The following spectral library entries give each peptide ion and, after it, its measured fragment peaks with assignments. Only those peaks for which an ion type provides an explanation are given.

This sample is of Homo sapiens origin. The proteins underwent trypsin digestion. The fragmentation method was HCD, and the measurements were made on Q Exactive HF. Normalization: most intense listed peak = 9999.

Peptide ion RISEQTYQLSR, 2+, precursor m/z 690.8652
#1 101.07   1355 [imm(Q)]
#2 102.06   1469 [imm(E)]
#3 112.09   1082 [imm(R-NH3)]
#4 136.08   1707 [imm(Y)]
#5 157.11   871 [y_1-H2O]
#6 158.09   1119 [y_1-NH3]
#7 175.12   4967 [y_1]
#8 245.12   1499 [y_2-NH3]
#9 681.85   1986 [precursor-H2O++]
#10 682.35   9999 [precursor-NH3++]
#11 878.44   1498 [b_7]
#12 895.46   1433 [y_7]
#13 1006.50   1361 [b_8]
#14 1111.54   1028 [y_9]
#15 1119.59   1297 [b_9]
#16 1206.61   1240 [b_10]
#17 1207.58   820 [y_10-NH3]
#18 1224.62   1869 [y_10]
Match confidence: confident, 99%